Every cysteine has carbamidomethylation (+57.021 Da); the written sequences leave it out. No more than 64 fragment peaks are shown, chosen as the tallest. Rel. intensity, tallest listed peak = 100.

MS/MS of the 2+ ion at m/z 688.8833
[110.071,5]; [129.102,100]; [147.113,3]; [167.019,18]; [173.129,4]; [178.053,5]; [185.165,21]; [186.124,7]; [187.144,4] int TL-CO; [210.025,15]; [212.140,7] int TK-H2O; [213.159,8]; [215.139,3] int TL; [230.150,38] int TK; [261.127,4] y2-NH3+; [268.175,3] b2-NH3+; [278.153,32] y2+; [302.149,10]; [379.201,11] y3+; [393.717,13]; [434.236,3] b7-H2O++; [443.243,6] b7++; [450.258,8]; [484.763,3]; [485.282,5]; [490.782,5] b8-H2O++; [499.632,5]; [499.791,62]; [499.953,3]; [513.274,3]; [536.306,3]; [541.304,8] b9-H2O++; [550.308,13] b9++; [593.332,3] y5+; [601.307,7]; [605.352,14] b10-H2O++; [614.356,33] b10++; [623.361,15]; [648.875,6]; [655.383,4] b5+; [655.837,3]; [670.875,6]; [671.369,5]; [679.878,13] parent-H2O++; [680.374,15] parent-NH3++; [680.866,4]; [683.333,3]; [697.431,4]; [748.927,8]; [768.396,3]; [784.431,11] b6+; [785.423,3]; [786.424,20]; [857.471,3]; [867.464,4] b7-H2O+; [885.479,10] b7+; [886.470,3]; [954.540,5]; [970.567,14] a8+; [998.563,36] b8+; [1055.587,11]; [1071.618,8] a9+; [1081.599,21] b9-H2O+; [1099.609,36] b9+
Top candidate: KRLQEETLTKM, 0.99
Modifications: none
Chemical formula: C58H105N17O19S
Calculated mass: 1375.7493 Da
Precursor error: +2.0 ppm
Explained intensity: 47%
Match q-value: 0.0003
Protein match: KH domain-containing, RNA-binding, signal transduction-associated protein 3 (KHDRBS3, O75525)
Taxon: Homo sapiens
Measured neutral mass: 1375.752 Da
Stretches of unproven order: K1-E5

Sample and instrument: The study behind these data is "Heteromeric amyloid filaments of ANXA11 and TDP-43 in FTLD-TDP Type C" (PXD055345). The sample was prepared from Homo sapiens. Protease used: chymotrypsin. Tandem mass spectra were obtained on Q Exactive Plus by means of HCD fragmentation.